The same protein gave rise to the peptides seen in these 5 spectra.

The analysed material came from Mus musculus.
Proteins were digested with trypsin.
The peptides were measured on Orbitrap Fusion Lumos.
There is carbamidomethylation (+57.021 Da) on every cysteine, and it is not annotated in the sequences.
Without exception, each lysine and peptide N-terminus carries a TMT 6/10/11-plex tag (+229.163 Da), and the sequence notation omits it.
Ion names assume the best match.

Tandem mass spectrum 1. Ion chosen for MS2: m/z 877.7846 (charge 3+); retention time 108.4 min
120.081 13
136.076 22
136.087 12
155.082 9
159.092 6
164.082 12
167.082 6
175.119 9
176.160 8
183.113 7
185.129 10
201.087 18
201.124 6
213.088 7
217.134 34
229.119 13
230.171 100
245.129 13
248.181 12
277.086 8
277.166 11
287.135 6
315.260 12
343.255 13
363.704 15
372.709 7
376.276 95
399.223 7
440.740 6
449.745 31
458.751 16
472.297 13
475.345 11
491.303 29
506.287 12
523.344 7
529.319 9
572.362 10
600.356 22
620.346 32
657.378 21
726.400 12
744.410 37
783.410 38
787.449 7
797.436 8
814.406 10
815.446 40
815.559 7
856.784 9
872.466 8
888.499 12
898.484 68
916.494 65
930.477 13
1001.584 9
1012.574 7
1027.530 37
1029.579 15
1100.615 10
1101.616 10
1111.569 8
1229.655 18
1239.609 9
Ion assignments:
376.276	y1
491.303	y2
620.346	y3
783.410	y4
930.477	y5
1027.530	y6
343.255	b1
472.297	b2
529.319	b3
600.356	b4
657.378	b5
744.410	b6
815.446	b7
916.494	b8
1029.579	b9
1100.615	b10
1229.655	b11
1239.609	y8-CH4SO
726.400	b6-H2O
797.436	b7-H2O
898.484	b8-H2O
315.260	a1
572.362	a4
787.449	a7
888.499	a8
1001.584	a9
185.129	IA internal
201.087	AE internal
201.124	EV-CO internal
217.134	PF-CO internal
229.119	EV internal
245.129	PF internal
277.086	EM(ox) internal
287.135	AGSA internal
120.081	imm(F)
136.076	imm(Y)
230.171	whole tag
1101.616	b10 iso1
Peptide matches:
1. LEGAGSATIAEVEM(ox)PFYEDK (firm)

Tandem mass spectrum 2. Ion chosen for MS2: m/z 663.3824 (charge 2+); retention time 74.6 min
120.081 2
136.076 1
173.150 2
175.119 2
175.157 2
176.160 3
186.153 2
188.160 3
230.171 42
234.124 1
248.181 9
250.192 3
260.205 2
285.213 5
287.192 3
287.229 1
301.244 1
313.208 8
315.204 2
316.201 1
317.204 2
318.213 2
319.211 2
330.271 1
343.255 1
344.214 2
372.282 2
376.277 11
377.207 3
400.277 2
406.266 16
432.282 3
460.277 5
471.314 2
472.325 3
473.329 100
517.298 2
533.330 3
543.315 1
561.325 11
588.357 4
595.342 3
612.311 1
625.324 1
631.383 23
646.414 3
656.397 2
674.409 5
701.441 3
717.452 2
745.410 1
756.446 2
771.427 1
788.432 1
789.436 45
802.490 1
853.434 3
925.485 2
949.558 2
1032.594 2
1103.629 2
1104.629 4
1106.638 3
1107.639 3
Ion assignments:
376.277	y1
473.329	y2
588.357	y3
701.441	y4
802.490	y5
949.558	y6
377.207	b1
625.324	b3
853.434	b5
460.277	b2-CH4SO
561.325	b3-CH4SO
674.409	b4-CH4SO
789.436	b5-CH4SO
631.383	precursor-CH4SO²⁺
120.081	imm(F)
230.171	whole tag
Peptide matches:
1. M(ox)FTIDPK (firm)

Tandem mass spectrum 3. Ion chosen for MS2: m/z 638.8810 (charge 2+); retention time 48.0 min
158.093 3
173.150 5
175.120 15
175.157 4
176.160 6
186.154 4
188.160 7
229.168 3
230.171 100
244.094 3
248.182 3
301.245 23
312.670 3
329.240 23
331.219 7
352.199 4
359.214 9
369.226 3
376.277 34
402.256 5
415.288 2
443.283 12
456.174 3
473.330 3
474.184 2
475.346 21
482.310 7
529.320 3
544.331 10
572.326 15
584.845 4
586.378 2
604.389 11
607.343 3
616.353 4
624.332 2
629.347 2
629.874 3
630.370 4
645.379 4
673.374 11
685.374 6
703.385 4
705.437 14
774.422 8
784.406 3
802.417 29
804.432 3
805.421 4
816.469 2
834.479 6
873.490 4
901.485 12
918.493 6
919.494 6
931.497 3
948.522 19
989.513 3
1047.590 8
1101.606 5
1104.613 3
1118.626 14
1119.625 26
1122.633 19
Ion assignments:
376.277	y1
475.346	y2
604.389	y3
705.437	y4
834.479	y5
948.522	y6
329.240	b1
443.283	b2
572.326	b3
673.374	b4
802.417	b5
901.485	b6
586.378	y3-H2O
816.469	y5-H2O
931.497	y6-NH3
784.406	b5-H2O
301.245	a1
415.288	a2
544.331	a3
645.379	a4
774.422	a5
873.490	a6
629.874	precursor-H2O²⁺
630.370	precursor-NH3²⁺
244.094	NE internal
474.184	NETE internal
230.171	whole tag
Peptide matches:
1. VNETEVK (firm)

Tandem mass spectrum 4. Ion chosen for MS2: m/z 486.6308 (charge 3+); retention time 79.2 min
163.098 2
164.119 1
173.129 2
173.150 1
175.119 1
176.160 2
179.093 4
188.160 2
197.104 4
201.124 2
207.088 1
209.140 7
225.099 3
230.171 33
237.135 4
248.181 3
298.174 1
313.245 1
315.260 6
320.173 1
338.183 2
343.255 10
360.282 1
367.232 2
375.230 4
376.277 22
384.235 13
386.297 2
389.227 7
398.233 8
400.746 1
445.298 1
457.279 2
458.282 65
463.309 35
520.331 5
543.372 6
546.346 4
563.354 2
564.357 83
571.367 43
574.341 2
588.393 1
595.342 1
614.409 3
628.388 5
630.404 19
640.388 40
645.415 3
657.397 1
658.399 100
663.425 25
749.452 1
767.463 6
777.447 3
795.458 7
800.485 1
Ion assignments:
376.277	y1
463.309	y2
564.357	y3
663.425	y4
800.485	y5
400.746	y5²⁺
343.255	b1
458.282	b2
571.367	b3
658.399	b4
795.458	b5
398.233	b5²⁺
445.298	y2-H2O
546.346	y3-H2O
645.415	y4-H2O
640.388	b4-H2O
777.447	b5-H2O
389.227	b5-H2O²⁺
315.260	a1
543.372	a3
630.404	a4
767.463	a5
173.129	LS-CO internal
197.104	SH-CO internal
201.124	LS internal
207.088	SH-H2O internal
209.140	HV-CO internal
225.099	SH internal
237.135	HV internal
320.173	LSH-H2O internal
338.183	LSH internal
230.171	whole tag
Peptide matches:
1. IDLSHVTSK (firm)

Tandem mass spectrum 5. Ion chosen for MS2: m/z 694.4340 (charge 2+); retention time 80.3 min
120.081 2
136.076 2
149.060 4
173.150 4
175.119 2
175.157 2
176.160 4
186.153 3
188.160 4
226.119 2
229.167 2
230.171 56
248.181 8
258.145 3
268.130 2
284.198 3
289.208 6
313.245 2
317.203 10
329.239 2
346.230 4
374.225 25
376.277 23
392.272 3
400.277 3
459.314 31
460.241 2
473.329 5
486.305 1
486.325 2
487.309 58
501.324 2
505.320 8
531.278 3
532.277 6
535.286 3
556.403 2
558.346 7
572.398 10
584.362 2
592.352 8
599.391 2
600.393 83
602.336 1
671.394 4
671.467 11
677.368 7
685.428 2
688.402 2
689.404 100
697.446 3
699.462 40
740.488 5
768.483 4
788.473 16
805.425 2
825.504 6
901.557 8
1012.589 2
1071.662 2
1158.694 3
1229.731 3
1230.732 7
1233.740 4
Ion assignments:
376.277	y1
505.320	y2
592.352	y3
689.404	y4
788.473	y5
901.557	y6
1071.662	y8
317.203	b1
374.225	b2
487.309	b3
600.393	b4
699.462	b5
1012.589	b8
671.394	y4-H2O
289.208	a1
346.230	a2
459.314	a3
572.398	a4
671.467	a5
685.428	precursor-H2O²⁺
284.198	GIL internal
230.171	whole tag
Peptide matches:
1. SGILVPSEK (firm)

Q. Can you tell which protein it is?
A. Microtubule-associated protein 2 (Map2, P20357).